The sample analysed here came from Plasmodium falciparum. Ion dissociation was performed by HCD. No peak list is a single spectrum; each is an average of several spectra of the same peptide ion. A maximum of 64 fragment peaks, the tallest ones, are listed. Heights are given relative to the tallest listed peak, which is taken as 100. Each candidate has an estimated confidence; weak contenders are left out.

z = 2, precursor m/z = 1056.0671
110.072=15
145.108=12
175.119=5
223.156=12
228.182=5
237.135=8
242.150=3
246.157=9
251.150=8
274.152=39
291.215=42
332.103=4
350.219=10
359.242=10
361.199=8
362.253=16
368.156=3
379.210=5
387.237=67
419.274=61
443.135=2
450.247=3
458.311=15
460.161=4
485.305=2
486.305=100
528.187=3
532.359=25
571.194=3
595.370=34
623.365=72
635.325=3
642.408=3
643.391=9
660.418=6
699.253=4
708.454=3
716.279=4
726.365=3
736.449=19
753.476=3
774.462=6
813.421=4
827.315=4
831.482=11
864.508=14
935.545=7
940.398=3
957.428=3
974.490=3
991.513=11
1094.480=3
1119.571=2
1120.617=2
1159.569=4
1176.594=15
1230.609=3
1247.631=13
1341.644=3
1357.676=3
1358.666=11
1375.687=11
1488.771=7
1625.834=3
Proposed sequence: (itraq4)-EIVHIQAGQC(cam)GNQIGAK(itraq4) [likely] / (itraq4)-EIVHLQAGQC(cam)GNQIGAK(itraq4) [long shot]
Marked peaks under the best match:
486.305,b3+
623.365,b4+
387.237,b2+
419.274,y3+
291.215,y1+
274.152,b1+
595.370,a4+
532.359,y4+
736.449,b5+
362.253,y2+
458.311,a3+
110.072,imm. H
1176.594,y10+
864.508,b6+
1247.631,y11+
145.108,tag ion
223.156,int HI-CO
831.482,y7+
991.513,y8+
1358.666,y12-NH3+
1375.687,y12+
359.242,a2+
350.219,int IVH
643.391,y5-NH3+
246.157,a1+
237.135,int VH
251.150,int HI
935.545,b7+
1488.771,y13+
660.418,y5+
774.462,y6+
379.210,int HIQ
813.421,y14++
460.161,int QC(cam)GN
332.103,int C(cam)GN
1159.569,y10-NH3+
708.454,a5+
1625.834,y14+
450.247,int HIQA
1230.609,y11-NH3+
726.365,b12++
974.490,y8-NH3+
242.150,int IQ
1120.617,b9+
1119.571,y9+